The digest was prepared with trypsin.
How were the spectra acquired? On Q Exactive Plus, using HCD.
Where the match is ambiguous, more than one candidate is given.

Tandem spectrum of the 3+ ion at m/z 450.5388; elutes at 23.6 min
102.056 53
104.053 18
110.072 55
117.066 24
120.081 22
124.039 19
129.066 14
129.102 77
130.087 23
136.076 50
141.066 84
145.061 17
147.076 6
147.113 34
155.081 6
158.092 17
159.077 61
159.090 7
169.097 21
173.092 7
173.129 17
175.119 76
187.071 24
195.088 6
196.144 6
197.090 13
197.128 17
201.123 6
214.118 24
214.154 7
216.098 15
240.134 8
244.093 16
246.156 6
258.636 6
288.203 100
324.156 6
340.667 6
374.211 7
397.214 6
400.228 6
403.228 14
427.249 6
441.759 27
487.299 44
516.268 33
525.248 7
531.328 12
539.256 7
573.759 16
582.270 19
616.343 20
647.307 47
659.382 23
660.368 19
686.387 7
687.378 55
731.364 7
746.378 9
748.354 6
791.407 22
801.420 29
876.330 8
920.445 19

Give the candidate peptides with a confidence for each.
GENEEMEKDLR (99%)

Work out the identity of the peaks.
102.06 is Imm-E; 104.05 is Imm-M; 158.09 is y1-NH3+; 159.08 is a2+; 175.12 is y1+; 187.07 is b2+; 288.20 is y2+; 403.23 is y3+; 525.25 is y8++; 531.33 is y4+; 573.76 is y9-NH3++; 582.27 is y9++; 660.37 is y5+; 791.41 is y6+; 920.45 is y7+

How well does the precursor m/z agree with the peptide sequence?
The m/z should be 450.5382 in theory, so the error is +1.2 ppm.

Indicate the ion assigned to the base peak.
The annotation at m/z 288.203 is y2+, which stands for the last 2 residues (LR), charge 1+.

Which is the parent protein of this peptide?
Laminin subunit alpha-2 (LAMA2, P24043), residues 1763 to 1773.

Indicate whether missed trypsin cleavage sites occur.
missed=1; after K8.